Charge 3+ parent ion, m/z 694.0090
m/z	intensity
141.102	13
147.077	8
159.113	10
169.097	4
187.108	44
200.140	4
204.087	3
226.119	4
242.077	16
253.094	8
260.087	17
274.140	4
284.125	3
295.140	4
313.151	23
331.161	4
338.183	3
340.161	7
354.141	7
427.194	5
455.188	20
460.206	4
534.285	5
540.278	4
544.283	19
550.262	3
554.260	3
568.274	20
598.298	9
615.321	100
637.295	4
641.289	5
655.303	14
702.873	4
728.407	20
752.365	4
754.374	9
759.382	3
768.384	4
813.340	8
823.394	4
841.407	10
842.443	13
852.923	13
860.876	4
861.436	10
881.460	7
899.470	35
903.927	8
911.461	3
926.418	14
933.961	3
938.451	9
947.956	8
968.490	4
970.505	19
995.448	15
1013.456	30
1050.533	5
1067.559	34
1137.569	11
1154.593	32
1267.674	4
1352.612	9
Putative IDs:
#1 GDSVTTDHISPAGNIARNSPA - 99%
Modified residues: none
Formula: C85H138N28O33
Mass error: +3.4 ppm
Bond coverage: 15 of 20
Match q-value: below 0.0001
From protein: Cytoplasmic aconitate hydratase (Aco1, P28271)
Protein positions: 672-692
Organism: Mus musculus
Neutral mass: 2079.005 Da
Residues whose order the peaks leave open: G1-S3, T6-D7, R17-N18, P20-A21
Annotated peaks: 169.097 (y2-H2O); 187.108 (y2); 226.119 (internal PAG); 242.077 (b3-H2O); 253.094 (internal DH); 260.087 (b3); 274.140 (y3); 313.151 (internal SPAG); 338.183 (internal HIS); 340.161 (internal PAGN); 354.141 (internal TDH); 455.188 (internal TTDH); 460.206 (b5); 534.285 (y11 2+); 544.283 (y5); 598.298 (y6-NH3); 615.321 (y6); 702.873 (y14 2+); 728.407 (y7); 813.340 (b8); 842.443 (y8); 852.923 (y17-NH3 2+); 861.436 (y17 2+); 881.460 (y9-H2O); 899.470 (y9); 926.418 (b9); 938.451 (b19-H2O 2+); 970.505 (y10); 995.448 (b10-H2O); 1013.456 (b10); 1050.533 (y11-NH3); 1067.559 (y11); 1137.569 (y12-NH3); 1154.593 (y12); 1267.674 (y13); 1352.612 (b14)

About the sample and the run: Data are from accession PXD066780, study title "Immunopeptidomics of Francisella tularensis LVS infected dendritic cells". These peptides were analyzed without prior protease digestion. For these measurements the instrument was Q Exactive.